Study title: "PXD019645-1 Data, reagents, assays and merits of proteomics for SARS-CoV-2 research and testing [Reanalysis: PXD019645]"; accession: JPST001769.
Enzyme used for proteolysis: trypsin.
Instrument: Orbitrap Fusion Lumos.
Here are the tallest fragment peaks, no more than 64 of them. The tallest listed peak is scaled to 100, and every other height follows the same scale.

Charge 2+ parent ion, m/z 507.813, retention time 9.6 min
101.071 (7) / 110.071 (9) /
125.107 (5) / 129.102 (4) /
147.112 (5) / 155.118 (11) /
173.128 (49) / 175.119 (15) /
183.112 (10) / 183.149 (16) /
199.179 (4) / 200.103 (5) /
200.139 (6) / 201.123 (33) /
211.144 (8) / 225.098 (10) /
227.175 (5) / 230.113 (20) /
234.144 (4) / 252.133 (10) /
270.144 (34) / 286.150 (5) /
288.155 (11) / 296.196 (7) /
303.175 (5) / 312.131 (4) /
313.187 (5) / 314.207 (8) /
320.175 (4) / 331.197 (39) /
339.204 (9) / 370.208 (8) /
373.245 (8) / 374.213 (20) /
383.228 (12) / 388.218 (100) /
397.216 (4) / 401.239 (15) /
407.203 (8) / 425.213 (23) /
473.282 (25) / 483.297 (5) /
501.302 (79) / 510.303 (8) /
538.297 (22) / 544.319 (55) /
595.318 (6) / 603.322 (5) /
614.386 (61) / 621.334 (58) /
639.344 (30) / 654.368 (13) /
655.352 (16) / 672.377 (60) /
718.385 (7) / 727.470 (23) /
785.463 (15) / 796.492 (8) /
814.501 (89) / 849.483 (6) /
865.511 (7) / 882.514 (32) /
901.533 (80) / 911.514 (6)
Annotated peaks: 147.112 [y1], 234.144 [y2], 331.197 [y3], 388.218 [y4], 501.302 [y5], 614.386 [y6], 727.470 [y7], 814.501 [y8], 901.533 [y9], 201.123 [b2], 288.155 [b3], 401.239 [b4], 129.102 [y1-H2O], 313.187 [y3-H2O], 370.208 [y4-H2O], 796.492 [y8-H2O], 183.112 [b2-H2O], 270.144 [b3-H2O], 383.228 [b4-H2O], 173.128 [a2], 373.245 [a4], 199.179 [internal-LI-CO], 227.175 [internal-LI], 296.196 [internal-SLI-H2O], 314.207 [internal-SLI]
Call: LSSLIIGPSK - confident, 99%
Modified residues: none | Chemical formula: C46H83N11O14 | Monoisotopic mass: 1013.6121 Da | Share of listed intensity explained: 55% | Bonds covered: 9 of 9 | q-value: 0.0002 | Order taken from the database: none